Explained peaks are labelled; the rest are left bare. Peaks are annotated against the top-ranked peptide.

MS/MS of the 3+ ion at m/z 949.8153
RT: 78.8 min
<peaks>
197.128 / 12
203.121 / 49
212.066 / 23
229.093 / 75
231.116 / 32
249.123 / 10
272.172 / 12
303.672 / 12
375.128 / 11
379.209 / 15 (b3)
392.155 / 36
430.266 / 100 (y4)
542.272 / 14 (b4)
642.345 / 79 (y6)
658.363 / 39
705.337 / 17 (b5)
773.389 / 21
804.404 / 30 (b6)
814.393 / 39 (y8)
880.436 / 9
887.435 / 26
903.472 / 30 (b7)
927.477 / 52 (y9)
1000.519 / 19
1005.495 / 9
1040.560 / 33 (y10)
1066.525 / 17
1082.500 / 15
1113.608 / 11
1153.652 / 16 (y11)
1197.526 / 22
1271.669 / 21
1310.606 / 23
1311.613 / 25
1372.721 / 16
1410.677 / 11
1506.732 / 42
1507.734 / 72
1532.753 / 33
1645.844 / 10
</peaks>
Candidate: LQHYYVVYGSQNNQLIIGDPDPSVK (confidence 0.99)
Mods: none | Monoisotopic mass: 2846.4239 Da | Explained intensity: 37% | Bond coverage: 11 of 24 | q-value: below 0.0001 | Protein: Peptide cleavage/export ABC transporter (IGS65_006450, A0AAX1K0V4) | Neutral mass: 2846.424 Da | Stretches of unproven order: L1-H3, Y8-Q14, G18-D19, P20-D21, P22-K25

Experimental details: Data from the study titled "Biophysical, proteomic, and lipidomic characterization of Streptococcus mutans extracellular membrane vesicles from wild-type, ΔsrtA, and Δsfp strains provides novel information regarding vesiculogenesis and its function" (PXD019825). The sample analysed here came from Streptococcus mutans serotype C. Recorded for this sample: material: cytoplasmic membrane; medium: Terleckyj defined medium; genotype: wild type. The protease used was trypsin. Run on Q Exactive HF.